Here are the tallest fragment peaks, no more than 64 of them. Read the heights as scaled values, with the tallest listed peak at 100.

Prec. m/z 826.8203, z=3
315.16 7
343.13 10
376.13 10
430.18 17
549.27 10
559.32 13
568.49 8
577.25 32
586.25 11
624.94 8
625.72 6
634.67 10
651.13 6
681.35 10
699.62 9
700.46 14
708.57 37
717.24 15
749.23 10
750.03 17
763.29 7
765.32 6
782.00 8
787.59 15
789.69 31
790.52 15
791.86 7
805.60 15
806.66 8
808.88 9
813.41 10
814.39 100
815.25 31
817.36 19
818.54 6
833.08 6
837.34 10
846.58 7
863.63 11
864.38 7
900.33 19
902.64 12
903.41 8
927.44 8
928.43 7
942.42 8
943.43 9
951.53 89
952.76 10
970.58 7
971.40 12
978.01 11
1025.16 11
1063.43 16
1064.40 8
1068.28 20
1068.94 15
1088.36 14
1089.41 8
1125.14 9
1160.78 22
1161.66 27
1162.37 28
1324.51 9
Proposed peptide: (tmt)-ISFPPEYPFK(tmt)PPMIK(tmt)
Estimated confidence: 0.99
Formula: C113[13C]12H191N20[15N]3O26S | Backbone bonds with an ion: 9 of 14 | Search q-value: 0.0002 | From protein: Ubiquitin/ISG15-conjugating enzyme E2 L6 (UBE2L6, O14933) | Species: Homo sapiens | Measured neutral mass: 2477.439 Da | Residues the ladder does not order: P4-E6, P8-F9, P12-I14
Assigned peaks:
315.16 7 a1
343.13 10 b1
376.13 10 y1
430.18 17 b2
549.27 10 a3
559.32 13 b3-H2O
568.49 8 ?
577.25 32 b3
586.25 11 y6++
624.94 8 ?
625.72 6 ?
634.67 10 y12+++
651.13 6 ?
681.35 10 ?
699.62 9 ?
700.46 14 ?
708.57 37 y8++
717.24 15 y4
749.23 10 ?
750.03 17 ?
763.29 7 ?
765.32 6 ?
782.00 8 ?
787.59 15 ?
789.69 31 y9++
790.52 15 ?
791.86 7 ?
805.60 15 ?
806.66 8 ?
808.88 9 ?
813.41 10 ?
814.39 100 y5
815.25 31 y5 M+1
817.36 19 ?
818.54 6 ?
833.08 6 b10++
837.34 10 ?
846.58 7 ?
863.63 11 ?
864.38 7 ?
900.33 19 b6
902.64 12 ?
903.41 8 ?
927.44 8 ?
928.43 7 ?
942.42 8 y12-H2O++
943.43 9 ?
951.53 89 y12++
952.76 10 ?
970.58 7 ?
971.40 12 ?
978.01 11 ?
1025.16 11 y13++
1063.43 16 b7
1064.40 8 b7 M+1
1068.28 20 ?
1068.94 15 y14++
1088.36 14 ?
1089.41 8 ?
1125.14 9 ?
1160.78 22 ?
1161.66 27 ?
1162.37 28 ?
1324.51 9 ?

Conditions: The sample under study is from Homo sapiens. The sample: material: cultured cells (cell lysate); medium: RPMI with 10% FBS. Cleaved with trypsin. Fragment spectra were generated by CID and measured on Orbitrap Fusion Lumos. The fragment scans are low resolution (about ±0.5 m/z).